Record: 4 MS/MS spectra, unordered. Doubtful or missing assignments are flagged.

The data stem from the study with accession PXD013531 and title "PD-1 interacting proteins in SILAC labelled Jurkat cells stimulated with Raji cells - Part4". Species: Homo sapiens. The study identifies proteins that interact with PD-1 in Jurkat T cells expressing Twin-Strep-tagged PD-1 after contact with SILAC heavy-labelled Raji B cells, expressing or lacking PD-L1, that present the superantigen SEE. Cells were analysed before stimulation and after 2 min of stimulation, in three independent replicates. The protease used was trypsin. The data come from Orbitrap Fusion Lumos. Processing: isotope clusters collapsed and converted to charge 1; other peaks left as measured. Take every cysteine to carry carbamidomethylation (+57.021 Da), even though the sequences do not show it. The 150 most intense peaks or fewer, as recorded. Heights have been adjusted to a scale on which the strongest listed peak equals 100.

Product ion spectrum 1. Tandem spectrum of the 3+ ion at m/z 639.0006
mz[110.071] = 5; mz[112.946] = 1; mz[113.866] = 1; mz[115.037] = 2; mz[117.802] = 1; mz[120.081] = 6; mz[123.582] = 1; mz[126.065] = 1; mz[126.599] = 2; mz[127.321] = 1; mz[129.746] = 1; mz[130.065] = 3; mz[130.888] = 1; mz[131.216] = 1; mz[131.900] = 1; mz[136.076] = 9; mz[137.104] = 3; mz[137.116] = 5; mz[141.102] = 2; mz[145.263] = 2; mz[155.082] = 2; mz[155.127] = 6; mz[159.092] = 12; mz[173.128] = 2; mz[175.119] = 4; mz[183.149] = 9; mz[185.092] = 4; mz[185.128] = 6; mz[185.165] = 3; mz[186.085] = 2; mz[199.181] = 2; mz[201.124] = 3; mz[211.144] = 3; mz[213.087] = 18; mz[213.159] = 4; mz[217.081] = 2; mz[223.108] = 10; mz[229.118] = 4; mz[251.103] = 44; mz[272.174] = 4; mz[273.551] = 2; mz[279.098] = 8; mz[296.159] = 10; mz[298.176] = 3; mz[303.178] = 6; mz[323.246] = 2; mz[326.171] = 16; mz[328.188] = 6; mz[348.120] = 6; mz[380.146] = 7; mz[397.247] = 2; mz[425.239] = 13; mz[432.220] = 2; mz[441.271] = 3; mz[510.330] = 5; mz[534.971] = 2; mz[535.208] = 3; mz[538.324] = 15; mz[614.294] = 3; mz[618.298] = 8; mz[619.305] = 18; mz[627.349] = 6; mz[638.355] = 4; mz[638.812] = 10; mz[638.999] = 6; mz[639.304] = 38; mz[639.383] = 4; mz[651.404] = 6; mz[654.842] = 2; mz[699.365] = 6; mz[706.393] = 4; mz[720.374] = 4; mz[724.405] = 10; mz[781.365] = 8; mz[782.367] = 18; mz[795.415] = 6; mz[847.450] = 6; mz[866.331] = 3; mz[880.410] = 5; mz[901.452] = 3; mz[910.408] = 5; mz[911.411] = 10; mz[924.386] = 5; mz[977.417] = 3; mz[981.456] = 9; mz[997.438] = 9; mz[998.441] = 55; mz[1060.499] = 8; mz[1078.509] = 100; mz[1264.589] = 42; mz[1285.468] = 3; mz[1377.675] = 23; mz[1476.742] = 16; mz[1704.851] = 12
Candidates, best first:
1) IPDIVLWPTCHDDVVK(+8) (very high)
Precursor mass error: -0.1 ppm; Precursor neutral mass: 1913.980 Da
Identified fragments: 155.127 = y1; 720.374 = y6; 880.410 = y7; 981.456 = y8; 1078.509 = y9; 1264.589 = y10; 1377.675 = y11; 1476.742 = y12; 795.415 = y13²⁺; 1704.851 = y14; 901.452 = y15²⁺; 211.144 = b2; 326.171 = b3; 538.324 = b5; 651.404 = b6; 137.116 = y1-H2O; 1060.499 = y9-H2O; 183.149 = a2; 298.176 = a3; 510.330 = a5; 638.999 = parent³⁺; 185.092 = internal PD-CO; 185.165 = internal IV-CO; 201.124 = internal DI-CO; 213.087 = internal PD; 213.159 = internal IV; 229.118 = internal DI; 328.188 = internal DIV; 425.239 = internal PDIV; 441.271 = internal DIVL; 724.405 = internal PDIVLW; 110.071 = H immonium; 159.092 = W immonium

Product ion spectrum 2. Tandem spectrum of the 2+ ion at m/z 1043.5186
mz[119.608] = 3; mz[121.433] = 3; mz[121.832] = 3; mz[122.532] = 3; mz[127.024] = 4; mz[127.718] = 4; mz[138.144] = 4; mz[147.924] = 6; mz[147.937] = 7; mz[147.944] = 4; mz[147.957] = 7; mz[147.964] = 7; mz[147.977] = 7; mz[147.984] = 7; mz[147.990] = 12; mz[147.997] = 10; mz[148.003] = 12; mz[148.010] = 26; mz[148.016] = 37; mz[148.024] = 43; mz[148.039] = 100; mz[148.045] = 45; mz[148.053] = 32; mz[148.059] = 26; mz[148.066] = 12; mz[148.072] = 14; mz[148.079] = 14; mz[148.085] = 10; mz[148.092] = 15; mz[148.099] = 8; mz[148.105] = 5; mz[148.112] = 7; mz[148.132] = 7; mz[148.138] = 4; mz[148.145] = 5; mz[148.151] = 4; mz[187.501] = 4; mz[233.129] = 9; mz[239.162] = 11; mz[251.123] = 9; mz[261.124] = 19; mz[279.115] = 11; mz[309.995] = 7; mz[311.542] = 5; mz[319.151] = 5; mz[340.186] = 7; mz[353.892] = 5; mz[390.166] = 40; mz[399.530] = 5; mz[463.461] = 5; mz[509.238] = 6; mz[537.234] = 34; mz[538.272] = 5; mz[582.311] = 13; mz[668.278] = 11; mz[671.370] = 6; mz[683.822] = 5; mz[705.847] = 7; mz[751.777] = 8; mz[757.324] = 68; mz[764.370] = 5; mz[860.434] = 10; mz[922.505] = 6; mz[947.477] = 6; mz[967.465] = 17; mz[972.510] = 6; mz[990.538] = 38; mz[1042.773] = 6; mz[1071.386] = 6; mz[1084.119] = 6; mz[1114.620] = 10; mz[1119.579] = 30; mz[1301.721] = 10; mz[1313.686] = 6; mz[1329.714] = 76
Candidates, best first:
1) TNGK(+8)EPELLEPIPYEFMA (moderate)
Precursor neutral mass: 2085.023 Da
Identified fragments: 757.324 = y6; 967.465 = y8; 538.272 = b5; 764.370 = b7; 990.538 = b9; 1119.579 = b10; 1329.714 = b12; 1301.721 = a12; 340.186 = internal PEL; 390.166 = internal PYE; 537.234 = internal PYEF; 582.311 = internal PELLE; 668.278 = internal PYEFM

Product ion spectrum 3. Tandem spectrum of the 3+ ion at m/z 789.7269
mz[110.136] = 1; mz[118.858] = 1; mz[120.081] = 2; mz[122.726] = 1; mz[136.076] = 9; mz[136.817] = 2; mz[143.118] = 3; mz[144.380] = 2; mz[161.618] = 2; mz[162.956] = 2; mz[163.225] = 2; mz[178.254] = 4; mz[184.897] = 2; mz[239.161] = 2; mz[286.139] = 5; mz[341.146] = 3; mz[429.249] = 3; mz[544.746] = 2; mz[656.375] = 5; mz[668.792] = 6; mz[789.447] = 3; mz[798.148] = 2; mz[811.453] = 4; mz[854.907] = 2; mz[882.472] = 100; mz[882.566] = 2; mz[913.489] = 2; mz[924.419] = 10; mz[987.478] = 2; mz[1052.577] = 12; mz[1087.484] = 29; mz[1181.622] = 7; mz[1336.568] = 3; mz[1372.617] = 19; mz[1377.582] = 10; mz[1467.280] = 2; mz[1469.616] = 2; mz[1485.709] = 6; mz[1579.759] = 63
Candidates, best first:
1) FEAHPNDLYVEGLPENIPFR(+10) (high)
Precursor mass error: +0.8 ppm; Precursor neutral mass: 2366.159 Da
Identified fragments: 429.249 = y3; 656.375 = y5; 882.472 = y7; 1052.577 = y9; 1181.622 = y10; 924.419 = b8; 1087.484 = b9; 1372.617 = b12; 1485.709 = b13; 286.139 = internal VEG; 341.146 = internal PEN; 120.081 = F immonium; 136.076 = Y immonium

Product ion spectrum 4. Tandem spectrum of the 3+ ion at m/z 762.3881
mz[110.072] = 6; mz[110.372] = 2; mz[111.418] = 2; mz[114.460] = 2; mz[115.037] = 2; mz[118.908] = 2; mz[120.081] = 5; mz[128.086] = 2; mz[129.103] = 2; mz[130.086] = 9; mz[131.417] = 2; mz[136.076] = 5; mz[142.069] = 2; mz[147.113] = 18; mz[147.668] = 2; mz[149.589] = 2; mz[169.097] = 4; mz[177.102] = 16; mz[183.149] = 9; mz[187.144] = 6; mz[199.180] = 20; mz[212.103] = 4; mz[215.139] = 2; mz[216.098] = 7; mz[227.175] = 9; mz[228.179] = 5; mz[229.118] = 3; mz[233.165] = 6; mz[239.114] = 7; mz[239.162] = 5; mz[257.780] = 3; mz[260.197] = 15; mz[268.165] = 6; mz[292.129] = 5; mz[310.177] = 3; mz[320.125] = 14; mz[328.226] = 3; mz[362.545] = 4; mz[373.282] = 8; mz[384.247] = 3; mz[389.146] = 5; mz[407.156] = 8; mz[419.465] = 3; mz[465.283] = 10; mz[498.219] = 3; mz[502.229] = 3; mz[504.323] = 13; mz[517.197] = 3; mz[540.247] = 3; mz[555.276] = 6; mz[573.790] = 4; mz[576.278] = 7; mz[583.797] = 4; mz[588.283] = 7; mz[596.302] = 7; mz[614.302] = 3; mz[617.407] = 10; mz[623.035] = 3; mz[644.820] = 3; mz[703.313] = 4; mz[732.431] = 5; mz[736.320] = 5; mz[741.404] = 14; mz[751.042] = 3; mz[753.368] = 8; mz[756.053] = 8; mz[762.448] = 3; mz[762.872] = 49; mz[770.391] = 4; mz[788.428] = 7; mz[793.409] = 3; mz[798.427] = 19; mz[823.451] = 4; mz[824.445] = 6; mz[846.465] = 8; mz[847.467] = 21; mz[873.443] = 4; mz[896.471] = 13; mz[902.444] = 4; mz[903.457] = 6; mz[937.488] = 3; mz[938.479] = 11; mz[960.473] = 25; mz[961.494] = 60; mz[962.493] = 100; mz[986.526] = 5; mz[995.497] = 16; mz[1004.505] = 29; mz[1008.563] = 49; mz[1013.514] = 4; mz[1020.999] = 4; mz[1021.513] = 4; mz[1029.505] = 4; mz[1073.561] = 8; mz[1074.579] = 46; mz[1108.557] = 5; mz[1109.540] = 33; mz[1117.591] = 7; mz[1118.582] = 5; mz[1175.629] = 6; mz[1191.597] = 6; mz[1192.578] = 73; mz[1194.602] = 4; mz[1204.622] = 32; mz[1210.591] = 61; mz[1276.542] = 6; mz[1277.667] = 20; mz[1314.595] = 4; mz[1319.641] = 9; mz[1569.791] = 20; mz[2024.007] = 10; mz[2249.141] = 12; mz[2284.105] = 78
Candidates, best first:
1) IITHPNFN(deam)GNTLDN(deam)DIMLIK (high)
Precursor mass error: +0.7 ppm; Precursor neutral mass: 2284.142 Da
Identified fragments: 147.113 = y1; 260.197 = y2; 373.282 = y3; 187.144 = y3²⁺; 504.323 = y4; 617.407 = y5; 732.431 = y6; 847.467 = y7; 962.493 = y8; 227.175 = b2; 328.226 = b3; 465.283 = b4; 823.451 = b7; 938.479 = b8; 995.497 = b9; 1109.540 = b10; 555.276 = b10²⁺; 1210.591 = b11; 129.103 = y1-H2O; 130.086 = y1-NH3; 902.444 = y16-NH3²⁺; 1020.999 = y18-H2O²⁺; 1192.578 = b11-H2O; 199.180 = a2; 320.125 = internal FN(deam)G; 110.072 = H immonium; 120.081 = F immonium